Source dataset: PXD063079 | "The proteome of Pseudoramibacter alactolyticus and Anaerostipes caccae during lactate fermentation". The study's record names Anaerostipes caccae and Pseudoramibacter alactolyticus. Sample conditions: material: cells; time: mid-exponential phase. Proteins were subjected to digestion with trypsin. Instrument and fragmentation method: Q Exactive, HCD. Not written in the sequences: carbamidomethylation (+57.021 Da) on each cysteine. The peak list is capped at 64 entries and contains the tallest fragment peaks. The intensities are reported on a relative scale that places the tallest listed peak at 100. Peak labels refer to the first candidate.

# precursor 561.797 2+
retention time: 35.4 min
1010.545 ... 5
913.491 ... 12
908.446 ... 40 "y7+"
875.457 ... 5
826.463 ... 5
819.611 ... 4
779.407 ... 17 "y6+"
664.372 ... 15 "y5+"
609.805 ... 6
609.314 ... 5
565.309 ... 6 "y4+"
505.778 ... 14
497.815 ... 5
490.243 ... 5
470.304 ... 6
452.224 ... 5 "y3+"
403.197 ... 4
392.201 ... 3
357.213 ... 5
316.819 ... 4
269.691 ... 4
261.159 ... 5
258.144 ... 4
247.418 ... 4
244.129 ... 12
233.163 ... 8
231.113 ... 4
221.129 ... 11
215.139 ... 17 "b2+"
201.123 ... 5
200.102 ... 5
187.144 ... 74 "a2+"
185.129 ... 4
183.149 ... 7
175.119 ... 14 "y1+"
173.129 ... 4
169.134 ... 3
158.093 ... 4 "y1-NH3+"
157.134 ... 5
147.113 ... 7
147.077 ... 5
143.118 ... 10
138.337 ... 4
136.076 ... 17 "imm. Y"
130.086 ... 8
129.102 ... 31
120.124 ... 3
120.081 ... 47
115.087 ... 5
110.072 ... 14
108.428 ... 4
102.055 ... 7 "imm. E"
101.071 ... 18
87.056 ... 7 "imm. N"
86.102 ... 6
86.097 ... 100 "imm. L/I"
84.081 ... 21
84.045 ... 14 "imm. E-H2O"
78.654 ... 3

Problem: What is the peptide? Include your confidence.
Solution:
- TIEDVLNYR [very strong]

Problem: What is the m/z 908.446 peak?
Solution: At m/z 908.446 the ion is y7+, which denotes the last 7 residues (EDVLNYR), charge 1+.

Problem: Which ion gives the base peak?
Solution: Peak m/z 86.097 -> imm. L/I: the immonium ion of leucine or isoleucine.

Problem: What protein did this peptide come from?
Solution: DNA repair protein RecN (recN, B0MDR3, Anaerostipes caccae), residues 319 to 327.

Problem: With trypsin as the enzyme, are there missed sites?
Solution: No missed sites.